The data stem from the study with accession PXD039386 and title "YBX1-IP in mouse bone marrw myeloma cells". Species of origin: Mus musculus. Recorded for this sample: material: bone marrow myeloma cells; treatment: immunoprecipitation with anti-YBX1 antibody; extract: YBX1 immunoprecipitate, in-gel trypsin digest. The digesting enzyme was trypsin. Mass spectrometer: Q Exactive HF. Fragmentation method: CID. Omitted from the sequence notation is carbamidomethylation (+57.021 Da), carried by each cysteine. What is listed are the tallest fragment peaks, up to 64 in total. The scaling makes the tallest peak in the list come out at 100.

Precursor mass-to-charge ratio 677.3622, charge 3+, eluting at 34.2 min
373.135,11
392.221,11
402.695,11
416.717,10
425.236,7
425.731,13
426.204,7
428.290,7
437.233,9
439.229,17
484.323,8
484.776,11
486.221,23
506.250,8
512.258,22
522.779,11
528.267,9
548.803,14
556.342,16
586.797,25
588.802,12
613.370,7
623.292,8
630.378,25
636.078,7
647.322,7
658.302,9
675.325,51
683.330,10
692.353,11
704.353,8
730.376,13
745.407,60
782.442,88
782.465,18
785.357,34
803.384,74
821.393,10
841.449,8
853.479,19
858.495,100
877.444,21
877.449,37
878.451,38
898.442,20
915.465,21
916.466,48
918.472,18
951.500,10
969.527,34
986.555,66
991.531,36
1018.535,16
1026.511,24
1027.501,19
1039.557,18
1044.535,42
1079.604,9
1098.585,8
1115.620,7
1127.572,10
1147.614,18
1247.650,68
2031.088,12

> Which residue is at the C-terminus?
Lysine, i.e. K.

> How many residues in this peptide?
It contains 16 residues.

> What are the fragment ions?
y5 (630.378) | y6 (745.407) | y7 (858.495) | y8 (986.555) | y15 2+ (951.500) | b4 (512.258) | b5 (675.325) | b6 (803.384) | b7 (916.466) | b8 (1044.535) | b9 2+ (586.797) | y8-NH3 (969.527) | y8-H2O 2+ (484.776) | y9-H2O 2+ (548.803) | b5-NH3 (658.302) | b7-H2O (898.442) | b8-H2O (1026.511) | b8-NH3 (1027.501) | b14-NH3 2+ (877.444) | DQE internal (373.135) | LDQE internal (486.221)

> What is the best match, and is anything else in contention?
QFHVYQLQQLDQELLK - 99%

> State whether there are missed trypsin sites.
The peptide contains none.

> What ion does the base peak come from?
The peak at m/z 858.495 belongs to y7, i.e. the last 7 residues (LDQELLK), charge 1+.

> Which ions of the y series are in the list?
y5, y6, y7, y8 and y15.

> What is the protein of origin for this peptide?
Cullin-7 (Cul7, Q8VE73), residues 1296 to 1311.